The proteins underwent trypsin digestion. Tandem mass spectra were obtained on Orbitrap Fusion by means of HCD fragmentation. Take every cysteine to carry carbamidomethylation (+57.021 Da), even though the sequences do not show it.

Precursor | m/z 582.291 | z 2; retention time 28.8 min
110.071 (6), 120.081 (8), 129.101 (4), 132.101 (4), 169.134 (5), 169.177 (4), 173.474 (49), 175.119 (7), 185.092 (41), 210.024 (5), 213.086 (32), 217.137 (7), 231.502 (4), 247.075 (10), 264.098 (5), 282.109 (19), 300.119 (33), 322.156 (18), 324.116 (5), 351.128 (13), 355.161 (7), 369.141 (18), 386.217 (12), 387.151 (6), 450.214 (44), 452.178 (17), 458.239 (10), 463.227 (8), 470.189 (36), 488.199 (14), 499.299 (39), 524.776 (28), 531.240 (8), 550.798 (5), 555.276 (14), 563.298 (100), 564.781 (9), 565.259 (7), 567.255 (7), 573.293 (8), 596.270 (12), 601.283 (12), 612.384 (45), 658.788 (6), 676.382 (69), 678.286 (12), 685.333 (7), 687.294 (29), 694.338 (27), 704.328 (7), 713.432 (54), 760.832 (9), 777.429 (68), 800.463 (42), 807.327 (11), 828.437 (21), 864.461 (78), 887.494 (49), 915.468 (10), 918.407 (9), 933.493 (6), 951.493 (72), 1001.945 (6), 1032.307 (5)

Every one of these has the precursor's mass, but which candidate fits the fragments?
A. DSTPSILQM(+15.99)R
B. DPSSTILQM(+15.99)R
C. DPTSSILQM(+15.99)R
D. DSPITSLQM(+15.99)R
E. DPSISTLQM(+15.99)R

(B)
Count the b and y ions that match: 8 for A, 14 for B, 10 for C, 8 for D and 10 for E.

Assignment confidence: near certain
Ions assigned:
m/z 175.119: y1+
m/z 185.092: a2+
m/z 213.086: b2+
m/z 282.109: b3-H2O+
m/z 300.119: b3+
m/z 322.156: y2+
m/z 369.141: b4-H2O+
m/z 386.217: y3-CH4SO+
m/z 387.151: b4+
m/z 450.214: y3+
m/z 470.189: b5-H2O+
m/z 488.199: b5+
m/z 499.299: y4-CH4SO+
m/z 524.776: y9++
m/z 563.298: y4+
m/z 601.283: b6+
m/z 612.384: y5-CH4SO+
m/z 676.382: y5+
m/z 713.432: y6-CH4SO+
m/z 777.429: y6+
m/z 800.463: y7-CH4SO+
m/z 864.461: y7+
m/z 887.494: y8-CH4SO+
m/z 951.493: y8+